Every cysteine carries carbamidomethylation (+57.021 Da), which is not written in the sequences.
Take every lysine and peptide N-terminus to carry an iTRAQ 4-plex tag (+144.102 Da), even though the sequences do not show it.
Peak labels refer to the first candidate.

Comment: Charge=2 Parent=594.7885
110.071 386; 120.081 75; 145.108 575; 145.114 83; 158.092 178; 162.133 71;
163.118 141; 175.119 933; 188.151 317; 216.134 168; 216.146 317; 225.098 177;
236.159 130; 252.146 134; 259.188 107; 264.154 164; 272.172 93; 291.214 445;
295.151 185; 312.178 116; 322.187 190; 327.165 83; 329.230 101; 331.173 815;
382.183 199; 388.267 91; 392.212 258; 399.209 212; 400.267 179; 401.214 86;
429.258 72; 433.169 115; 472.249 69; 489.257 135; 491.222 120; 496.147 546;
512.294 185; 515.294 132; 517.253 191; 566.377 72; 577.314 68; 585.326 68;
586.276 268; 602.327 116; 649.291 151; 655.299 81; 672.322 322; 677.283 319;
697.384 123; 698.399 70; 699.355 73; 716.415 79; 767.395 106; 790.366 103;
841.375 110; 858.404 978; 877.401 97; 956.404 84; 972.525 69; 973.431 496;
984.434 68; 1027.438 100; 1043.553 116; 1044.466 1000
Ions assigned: 175.119 y1 +R; 312.178 y2 +H; 399.209 y3 +S; 512.294 y4 +I; 672.322 y5 +C; 858.404 y6 +W; 973.431 y7 +D; 216.146 b1 +A; 331.173 b2 +D; 517.253 b3 +W; 677.283 b4 +C; 790.366 b5 +I; 877.401 b6 +S; 158.092 y1-NH3; 295.151 y2-NH3; 382.183 y3-NH3; 655.299 y5-NH3; 841.375 y6-NH3; 956.404 y7-NH3; 188.151 a1; 489.257 a3; 649.291 a4; 586.276 p-NH3(2+); 225.098 internal-SH; 110.071 imm(H); 145.108 cleaved tag
Proposed sequence: ADWCISHR (99%)
Modified residues: only the fixed ones
Calculated mass: 1187.5628 Da
Precursor mass error: -0.3 ppm
Intensity explained: 58%
Cleavages seen: 7 of 7
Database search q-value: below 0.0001
Protein: Regulator of G-protein signaling 22 (Rgs22, G3UYX5)
Location: 393-400
Protein's organism: Mus musculus
Observed mass: 1187.562 Da

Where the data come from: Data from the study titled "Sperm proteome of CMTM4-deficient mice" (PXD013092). This one is from Mus musculus. Conditions of this sample: material: sperm; itraq mix: Cmtm4 knockout and wild type. Digestion: trypsin. Instrument for these spectra: Q Exactive.